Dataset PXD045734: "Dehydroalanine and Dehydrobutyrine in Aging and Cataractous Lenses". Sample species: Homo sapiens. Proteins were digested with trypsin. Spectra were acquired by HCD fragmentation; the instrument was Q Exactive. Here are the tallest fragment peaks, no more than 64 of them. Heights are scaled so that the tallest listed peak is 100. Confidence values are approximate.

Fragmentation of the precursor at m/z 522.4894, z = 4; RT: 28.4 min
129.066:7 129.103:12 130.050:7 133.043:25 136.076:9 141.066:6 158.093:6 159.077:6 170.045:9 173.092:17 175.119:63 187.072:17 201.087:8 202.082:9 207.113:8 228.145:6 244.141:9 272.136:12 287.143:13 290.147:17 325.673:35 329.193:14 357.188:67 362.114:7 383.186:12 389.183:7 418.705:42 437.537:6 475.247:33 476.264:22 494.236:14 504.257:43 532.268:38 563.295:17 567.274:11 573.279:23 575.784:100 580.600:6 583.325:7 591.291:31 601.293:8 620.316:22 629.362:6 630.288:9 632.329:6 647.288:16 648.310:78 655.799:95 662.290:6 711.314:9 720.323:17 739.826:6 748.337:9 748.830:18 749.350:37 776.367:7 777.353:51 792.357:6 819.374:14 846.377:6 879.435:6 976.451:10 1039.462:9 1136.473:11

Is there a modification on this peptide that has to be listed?
Yes, modified as follows: carbamidomethylation on C8.

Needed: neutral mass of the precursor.
That works out to 2085.928 Da: (m/z − 1.00728) × 4.

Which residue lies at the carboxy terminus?
Arginine [R].

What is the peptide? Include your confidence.
RAEFSGEC(cam)SNLADRGFDR
Assignment confidence: very high, 99%
Other contenders: nothing close

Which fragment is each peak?
- 175.119: y1
- 290.147: y2
- 494.236: y4
- 325.673: y5 2+
- 383.186: y6 2+
- 418.705: y7 2+
- 475.247: y8 2+
- 532.268: y9 2+
- 575.784: y10 2+
- 655.799: y11 2+
- 437.537: y11 3+
- 720.323: y12 2+
- 748.830: y13 2+
- 228.145: b2
- 357.188: b3
- 504.257: b4
- 591.291: b5
- 648.310: b6
- 777.353: b7
- 389.183: b7 2+
- 158.093: y1-NH3
- 272.136: y2-H2O
- 632.329: y5-H2O
- 748.337: y6-NH3
- 819.374: y7-NH3
- 567.274: y10-NH3 2+
- 647.288: y11-NH3 2+
- 711.314: y12-H2O 2+
- 739.826: y13-H2O 2+
- 573.279: b5-H2O
- 287.143: b5-H2O 2+
- 329.193: a3
- 476.264: a4
- 563.295: a5
- 620.316: a6
- 159.077: internal GE-CO
- 173.092: internal AE-CO
- 187.072: internal GE
- 201.087: internal AE
- 202.082: internal SN
- 362.114: internal C(cam)SN
- 133.043: C(cam) immonium

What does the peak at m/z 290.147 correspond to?
mz=290.147; ion=y2; description=the last 2 residues (DR), charge 1+

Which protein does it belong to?
Beta-crystallin B1 (CRYBB1, P53674), residues 73 to 90.